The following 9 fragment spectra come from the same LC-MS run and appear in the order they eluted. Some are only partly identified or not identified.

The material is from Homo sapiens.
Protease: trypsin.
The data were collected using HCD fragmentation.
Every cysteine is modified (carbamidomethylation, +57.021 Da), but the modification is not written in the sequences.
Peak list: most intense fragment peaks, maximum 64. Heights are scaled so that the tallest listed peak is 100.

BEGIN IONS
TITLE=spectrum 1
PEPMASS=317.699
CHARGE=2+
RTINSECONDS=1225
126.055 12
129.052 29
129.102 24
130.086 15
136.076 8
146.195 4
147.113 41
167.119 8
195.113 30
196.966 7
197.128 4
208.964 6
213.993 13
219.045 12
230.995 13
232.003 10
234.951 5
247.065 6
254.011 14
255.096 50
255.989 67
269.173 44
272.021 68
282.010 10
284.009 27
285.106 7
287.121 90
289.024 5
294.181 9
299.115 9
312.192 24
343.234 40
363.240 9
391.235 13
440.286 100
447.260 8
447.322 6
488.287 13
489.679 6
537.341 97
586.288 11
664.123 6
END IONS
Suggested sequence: PPPPVK
How sure: probable, 95%
Runners-up: none
Monoisotopic mass: 633.3850 Da | Explained intensity: 44% | Measured neutral mass: 633.383 Da
Explained peaks:
129.102,y(1)-H2O
130.086,y(1)-NH3
147.113,y(1)
167.119,a(2)
195.113,b(2)
269.173,y(5)²⁺
294.181,int(PPV)
343.234,y(3)
391.235,int(PPPV)
440.286,y(4)
488.287,b(5)
537.341,y(5)

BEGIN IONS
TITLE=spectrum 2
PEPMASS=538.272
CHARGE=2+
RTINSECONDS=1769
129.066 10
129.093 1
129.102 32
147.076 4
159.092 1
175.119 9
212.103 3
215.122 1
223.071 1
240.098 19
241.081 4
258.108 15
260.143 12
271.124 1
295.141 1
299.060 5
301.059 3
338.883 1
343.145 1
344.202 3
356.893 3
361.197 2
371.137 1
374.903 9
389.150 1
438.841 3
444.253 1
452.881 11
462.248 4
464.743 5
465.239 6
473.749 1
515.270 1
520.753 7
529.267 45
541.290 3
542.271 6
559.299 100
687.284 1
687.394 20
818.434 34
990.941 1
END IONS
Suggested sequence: Q[Deamidated]QMKPTWR
How sure: probable, 90%
Runners-up: QQ[Deamidated]MKPTWR [unlikely, 10%]
Localization is not certain.
Monoisotopic mass: 1074.5280 Da | Explained intensity: 74% | Measured neutral mass: 1074.529 Da
Explained peaks under the best match:
159.092,imm W
175.119,y(1)
240.098,b(2)-H2O
241.081,b(2)-NH3
258.108,b(2)
260.143,int(MK)
344.202,y(5)²⁺
361.197,y(2)
371.137,b(3)-H2O
389.150,b(3)
462.248,y(3)
464.743,y(7)-H2O²⁺
465.239,y(7)-NH3²⁺
473.749,y(7)²⁺
529.267,precursor-H2O²⁺
541.290,y(4)-H2O
542.271,y(4)-NH3
559.299,y(4)
687.394,y(5)
818.434,y(6)

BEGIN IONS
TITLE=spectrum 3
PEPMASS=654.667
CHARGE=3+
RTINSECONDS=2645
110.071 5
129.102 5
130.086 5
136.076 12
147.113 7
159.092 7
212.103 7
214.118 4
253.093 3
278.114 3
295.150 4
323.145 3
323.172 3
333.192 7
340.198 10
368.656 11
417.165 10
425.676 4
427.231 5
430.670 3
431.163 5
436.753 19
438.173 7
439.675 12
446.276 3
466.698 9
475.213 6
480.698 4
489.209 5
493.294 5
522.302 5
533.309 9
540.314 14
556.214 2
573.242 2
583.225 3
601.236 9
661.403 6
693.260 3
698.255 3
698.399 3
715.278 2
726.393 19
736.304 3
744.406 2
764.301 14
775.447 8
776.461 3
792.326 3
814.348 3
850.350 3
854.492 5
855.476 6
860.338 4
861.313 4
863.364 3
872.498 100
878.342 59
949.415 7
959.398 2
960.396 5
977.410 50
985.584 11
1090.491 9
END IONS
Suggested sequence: GGAHDYYNVLPNKSLWK
How sure: confident, 99%
Runners-up: none
Monoisotopic mass: 1960.9795 Da | Explained intensity: 86% | Measured neutral mass: 1960.979 Da
Explained peaks:
110.071,imm H
129.102,y(1)-H2O
130.086,y(1)-NH3
136.076,imm Y
147.113,y(1)
159.092,imm W
212.103,int(PN)
214.118,int(NV)
253.093,int(HD)
278.114,int(YN)
295.150,a(4)
323.145,b(4)
333.192,y(2)
340.198,int(PNK)
427.231,int(PNKS)
430.670,b(8)-H2O²⁺
431.163,b(8)-NH3²⁺
436.753,y(7)²⁺
438.173,b(5)
439.675,b(8)²⁺
446.276,y(3)
480.698,b(9)-NH3²⁺
489.209,b(9)²⁺
493.294,y(8)²⁺
533.309,y(4)
540.314,int(PNKSL)
573.242,a(6)
583.225,b(6)-H2O
601.236,b(6)
661.403,y(5)
726.393,int(PNKSLW)
736.304,a(7)
764.301,b(7)
775.447,y(6)
850.350,a(8)
854.492,y(7)-H2O
855.476,y(7)-NH3
860.338,b(8)-H2O
861.313,b(8)-NH3
872.498,y(7)
878.342,b(8)
949.415,a(9)
959.398,b(9)-H2O
977.410,b(9)
985.584,y(8)
1090.491,b(10)

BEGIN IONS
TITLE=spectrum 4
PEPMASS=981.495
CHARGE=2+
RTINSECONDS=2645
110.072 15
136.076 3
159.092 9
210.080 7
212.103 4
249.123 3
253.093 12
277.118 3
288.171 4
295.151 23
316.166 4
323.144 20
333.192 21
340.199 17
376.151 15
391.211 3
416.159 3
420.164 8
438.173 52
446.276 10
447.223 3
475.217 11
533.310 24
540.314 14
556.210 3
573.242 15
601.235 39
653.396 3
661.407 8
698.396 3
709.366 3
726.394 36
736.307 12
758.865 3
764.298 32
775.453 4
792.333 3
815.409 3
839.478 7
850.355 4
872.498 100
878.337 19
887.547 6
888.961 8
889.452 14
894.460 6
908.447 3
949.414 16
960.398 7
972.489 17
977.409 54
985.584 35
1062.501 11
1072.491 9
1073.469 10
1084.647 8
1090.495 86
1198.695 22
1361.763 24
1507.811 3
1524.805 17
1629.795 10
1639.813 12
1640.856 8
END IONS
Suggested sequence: GGAHDYYNVLPNKSLWK
How sure: confident, 99%
Runners-up: none
Monoisotopic mass: 1960.9795 Da | Explained intensity: 87% | Measured neutral mass: 1960.975 Da
Explained peaks:
110.072,imm H
136.076,imm Y
159.092,imm W
212.103,int(PN)
253.093,int(HD)
295.151,a(4)
316.166,y(2)-NH3
323.144,b(4)
333.192,y(2)
340.199,int(PNK)
416.159,int(HDY)
420.164,b(5)-H2O
438.173,b(5)
446.276,y(3)
533.310,y(4)
540.314,int(PNKSL)
573.242,a(6)
601.235,b(6)
661.407,y(5)
726.394,int(PNKSLW)
736.307,a(7)
758.865,b(14)²⁺
764.298,b(7)
775.453,y(6)
815.409,b(15)²⁺
872.498,y(7)
878.337,b(8)
888.961,y(14)²⁺
908.447,b(16)²⁺
949.414,a(9)
960.398,b(9)-NH3
972.489,precursor-H2O²⁺
977.409,b(9)
985.584,y(8)
1062.501,a(10)
1072.491,b(10)-H2O
1073.469,b(10)-NH3
1084.647,y(9)
1090.495,b(10)
1198.695,y(10)
1361.763,y(11)
1507.811,y(12)-NH3
1524.805,y(12)
1629.795,b(15)

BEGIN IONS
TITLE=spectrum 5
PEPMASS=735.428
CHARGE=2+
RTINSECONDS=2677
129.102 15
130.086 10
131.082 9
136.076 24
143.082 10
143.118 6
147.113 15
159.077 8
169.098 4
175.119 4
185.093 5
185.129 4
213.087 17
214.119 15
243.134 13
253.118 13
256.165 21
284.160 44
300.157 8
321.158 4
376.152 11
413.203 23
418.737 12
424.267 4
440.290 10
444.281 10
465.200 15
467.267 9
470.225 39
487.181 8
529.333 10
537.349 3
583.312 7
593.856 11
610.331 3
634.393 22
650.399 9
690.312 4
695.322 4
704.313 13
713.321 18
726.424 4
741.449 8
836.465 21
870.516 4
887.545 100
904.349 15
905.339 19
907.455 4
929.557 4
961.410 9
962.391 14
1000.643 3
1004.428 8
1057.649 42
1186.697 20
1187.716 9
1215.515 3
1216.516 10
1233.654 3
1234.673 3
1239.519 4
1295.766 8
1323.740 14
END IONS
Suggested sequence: [Acetyl]-GALEGLPRPPPPVK
How sure: confident, 99%
Runners-up: none
Monoisotopic mass: 1468.8402 Da | Explained intensity: 63% | Measured neutral mass: 1468.841 Da
Explained peaks:
129.102,y(1)-H2O
130.086,y(1)-NH3
143.082,a(2)
147.113,y(1)
185.129,int(AL)
243.134,int(LE)
256.165,a(3)
284.160,b(3)
300.157,int(LEG)
413.203,b(4)
418.737,b(8)²⁺
424.267,int(GLPR)
440.290,y(4)
444.281,y(8)²⁺
467.267,b(9)²⁺
470.225,b(5)
529.333,y(10)²⁺
537.349,y(5)
583.312,b(6)
593.856,y(11)²⁺
634.393,y(6)
650.399,y(12)²⁺
726.424,precursor-H2O²⁺
836.465,b(8)
870.516,y(8)-NH3
887.545,y(8)
1000.643,y(9)
1057.649,y(10)
1186.697,y(11)
1323.740,b(13)

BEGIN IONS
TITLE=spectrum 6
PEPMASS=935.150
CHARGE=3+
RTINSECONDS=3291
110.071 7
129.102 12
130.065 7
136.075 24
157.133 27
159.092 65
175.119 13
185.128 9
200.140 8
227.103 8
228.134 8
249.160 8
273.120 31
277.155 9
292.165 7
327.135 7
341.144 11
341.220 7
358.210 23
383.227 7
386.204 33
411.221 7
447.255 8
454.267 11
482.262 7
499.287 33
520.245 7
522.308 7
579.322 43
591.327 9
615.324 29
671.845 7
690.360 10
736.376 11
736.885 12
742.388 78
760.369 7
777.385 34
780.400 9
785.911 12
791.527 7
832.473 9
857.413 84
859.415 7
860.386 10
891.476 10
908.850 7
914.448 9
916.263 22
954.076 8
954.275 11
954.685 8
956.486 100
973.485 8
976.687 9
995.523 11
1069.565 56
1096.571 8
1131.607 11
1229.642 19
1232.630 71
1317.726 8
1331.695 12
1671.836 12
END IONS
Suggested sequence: ASNLLLN[Deamidated]YKNPDQVYLVDYGLAYR
How sure: unlikely, 35%
Runners-up: ASNLLLNYKNPDQVYLVDYGLAYR with an M+1 precursor [unlikely, 30%]; ASNLLLNYKN[Deamidated]PDQVYLVDYGLAYR [unlikely, 25%]
Measured neutral mass: 2802.428 Da
Explained peaks under the best match:
136.075,imm Y
157.133,int(LA-CO)
175.119,y(1)
185.128,int(LA)
200.140,int(NL-CO)
228.134,int(NL)
249.160,int(YL-CO)
273.120,b(3)
277.155,int(YL)
292.165,int(YK)
341.144,int(PDQ)
341.220,int(NLL)
358.210,a(4)
386.204,b(4)
482.262,b(5)-NH3
499.287,b(5)
522.308,y(4)
579.322,y(5)
615.324,b(11)²⁺
742.388,y(6)
857.413,y(7)
859.415,b(15)-NH3²⁺
956.486,y(8)
1069.565,y(9)
1229.642,b(11)
1232.630,y(10)
1331.695,y(11)
1671.836,y(14)

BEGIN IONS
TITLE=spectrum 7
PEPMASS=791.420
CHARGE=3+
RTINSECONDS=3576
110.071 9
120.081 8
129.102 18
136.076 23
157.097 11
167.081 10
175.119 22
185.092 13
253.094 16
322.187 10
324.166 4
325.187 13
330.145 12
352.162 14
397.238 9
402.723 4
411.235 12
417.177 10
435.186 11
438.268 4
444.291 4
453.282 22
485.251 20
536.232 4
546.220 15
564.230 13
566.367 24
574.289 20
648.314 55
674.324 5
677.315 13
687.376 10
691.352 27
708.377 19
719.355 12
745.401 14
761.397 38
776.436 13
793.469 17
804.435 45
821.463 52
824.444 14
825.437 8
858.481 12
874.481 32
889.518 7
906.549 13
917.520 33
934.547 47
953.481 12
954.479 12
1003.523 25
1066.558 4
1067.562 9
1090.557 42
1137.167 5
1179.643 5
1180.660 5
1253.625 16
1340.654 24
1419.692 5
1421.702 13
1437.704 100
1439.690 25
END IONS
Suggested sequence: [Acetyl]-NGGVKPNIIPSYSELIYYFR
How sure: probable, 90%
Runners-up: none
Monoisotopic mass: 2371.2212 Da | Explained intensity: 61% | Measured neutral mass: 2371.238 Da
Explained peaks:
120.081,imm F
129.102,int(GV-CO)
136.076,imm Y
157.097,int(GV)
167.081,int(PS-H2O)
175.119,y(1)
185.092,int(PS)
253.094,b(3)-H2O
322.187,y(2)
325.187,int(PNI)
352.162,b(4)-H2O
402.723,b(8)-H2O²⁺
435.186,int(PSYS)
438.268,int(PNII)
453.282,int(KPNI)
485.251,y(3)
564.230,int(PSYSE)
648.314,y(4)
677.315,int(PSYSEL)
691.352,b(7)-H2O
719.355,y(11)²⁺
761.397,y(5)
804.435,b(8)-H2O
874.481,y(6)
917.520,b(9)-H2O
1003.523,y(7)
1090.557,y(8)
1253.625,y(9)
1340.654,y(10)
1419.692,y(11)-H2O
1437.704,y(11)

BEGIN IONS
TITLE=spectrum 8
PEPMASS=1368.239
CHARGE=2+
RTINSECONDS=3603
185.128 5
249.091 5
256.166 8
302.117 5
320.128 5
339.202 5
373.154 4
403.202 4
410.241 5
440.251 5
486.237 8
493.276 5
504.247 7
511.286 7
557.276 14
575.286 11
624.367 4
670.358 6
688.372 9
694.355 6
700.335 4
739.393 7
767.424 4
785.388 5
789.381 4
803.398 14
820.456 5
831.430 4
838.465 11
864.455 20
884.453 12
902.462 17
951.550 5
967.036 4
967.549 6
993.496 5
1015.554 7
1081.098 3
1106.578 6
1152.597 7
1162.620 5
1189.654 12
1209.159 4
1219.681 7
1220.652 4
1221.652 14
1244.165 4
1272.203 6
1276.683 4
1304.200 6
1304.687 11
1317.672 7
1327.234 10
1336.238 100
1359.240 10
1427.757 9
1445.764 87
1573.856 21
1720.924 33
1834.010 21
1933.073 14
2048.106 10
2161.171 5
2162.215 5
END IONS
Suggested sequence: ALAM[Oxidation]TALDVIFKPELLEGIREDFK
How sure: confident, 99%
Runners-up: none
Monoisotopic mass: 2734.4615 Da | Explained intensity: 81% | Measured neutral mass: 2734.463 Da
Explained peaks:
185.128,b(2)
249.091,int(M[Oxidation]T)
256.166,b(3)
302.117,int(AM[Oxidation]T-H2O)
320.128,int(AM[Oxidation]T)
339.202,b(4)-CH4SO
403.202,b(4)
440.251,b(5)-CH4SO
486.237,b(5)-H2O
504.247,b(5)
511.286,b(6)-CH4SO
557.276,b(6)-H2O
575.286,b(6)
624.367,b(7)-CH4SO
670.358,b(7)-H2O
688.372,b(7)
694.355,y(5)
785.388,b(8)-H2O
803.398,b(8)
838.465,b(9)-CH4SO
864.455,y(7)
884.453,b(9)-H2O
902.462,b(9)
951.550,b(10)-CH4SO
967.036,y(16)²⁺
993.496,y(8)
1015.554,b(10)
1081.098,y(18)²⁺
1106.578,y(9)
1162.620,b(11)
1219.681,y(10)
1221.652,b(22)²⁺
1336.238,precursor-CH4SO²⁺
1359.240,precursor-H2O²⁺
1427.757,y(12)-H2O
1445.764,y(12)
1573.856,y(13)
1720.924,y(14)
1834.010,y(15)
1933.073,y(16)
2048.106,y(17)
2161.171,y(18)

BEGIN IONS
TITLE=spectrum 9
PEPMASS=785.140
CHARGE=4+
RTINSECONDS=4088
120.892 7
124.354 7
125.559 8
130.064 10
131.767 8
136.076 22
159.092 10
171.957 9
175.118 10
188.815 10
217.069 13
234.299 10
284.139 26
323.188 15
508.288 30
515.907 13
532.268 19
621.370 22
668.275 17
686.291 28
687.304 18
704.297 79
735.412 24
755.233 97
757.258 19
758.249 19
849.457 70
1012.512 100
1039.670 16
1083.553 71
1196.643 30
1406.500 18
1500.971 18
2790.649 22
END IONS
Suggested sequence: ASHSASYPWEGLN[Deamidated]ALDAAVLAYNNLSVFR
How sure: probable, 85%
Runners-up: none
Monoisotopic mass: 3136.5254 Da | Explained intensity: 58% | Measured neutral mass: 3136.531 Da
Explained peaks:
136.076,imm Y
159.092,imm W
175.118,y(1)
284.139,int(PW)
508.288,y(4)
621.370,y(5)
686.291,b(7)-H2O
704.297,b(7)
735.412,y(6)
849.457,y(7)
1012.512,y(8)
1083.553,y(9)
1196.643,y(10)